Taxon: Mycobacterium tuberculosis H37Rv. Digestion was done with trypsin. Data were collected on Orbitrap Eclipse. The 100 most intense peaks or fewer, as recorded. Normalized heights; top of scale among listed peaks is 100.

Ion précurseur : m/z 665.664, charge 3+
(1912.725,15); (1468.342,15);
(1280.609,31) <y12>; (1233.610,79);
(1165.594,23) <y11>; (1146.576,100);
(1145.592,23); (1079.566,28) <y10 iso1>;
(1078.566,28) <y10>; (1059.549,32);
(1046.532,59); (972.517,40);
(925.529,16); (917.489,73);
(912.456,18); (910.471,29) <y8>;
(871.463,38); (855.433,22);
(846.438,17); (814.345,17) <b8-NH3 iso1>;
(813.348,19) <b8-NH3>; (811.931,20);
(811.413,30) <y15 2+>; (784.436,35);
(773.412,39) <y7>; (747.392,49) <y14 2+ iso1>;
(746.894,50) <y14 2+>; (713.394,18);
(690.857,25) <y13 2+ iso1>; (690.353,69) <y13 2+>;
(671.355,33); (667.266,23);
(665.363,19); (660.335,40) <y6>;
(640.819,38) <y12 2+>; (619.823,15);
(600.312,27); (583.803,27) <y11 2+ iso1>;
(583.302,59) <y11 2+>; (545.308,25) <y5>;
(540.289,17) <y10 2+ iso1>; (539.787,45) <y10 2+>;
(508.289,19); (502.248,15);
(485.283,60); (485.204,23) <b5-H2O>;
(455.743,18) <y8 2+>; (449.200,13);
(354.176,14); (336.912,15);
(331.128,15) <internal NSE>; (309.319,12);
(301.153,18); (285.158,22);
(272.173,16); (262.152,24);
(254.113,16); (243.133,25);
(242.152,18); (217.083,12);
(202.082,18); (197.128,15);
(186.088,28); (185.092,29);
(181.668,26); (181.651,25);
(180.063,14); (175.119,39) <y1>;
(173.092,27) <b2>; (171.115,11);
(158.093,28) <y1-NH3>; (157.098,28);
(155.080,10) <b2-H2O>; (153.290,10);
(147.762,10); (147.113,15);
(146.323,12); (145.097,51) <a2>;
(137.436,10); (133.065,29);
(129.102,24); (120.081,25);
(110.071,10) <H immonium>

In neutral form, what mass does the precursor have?
1993.970 Da = 3 × (m/z − 1.00728).

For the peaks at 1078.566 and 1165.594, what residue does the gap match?
The difference is 87.028, which corresponds to serine (S), residue mass 87.032.

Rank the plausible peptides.
TANSEIVDSPAHLDAALDR 99%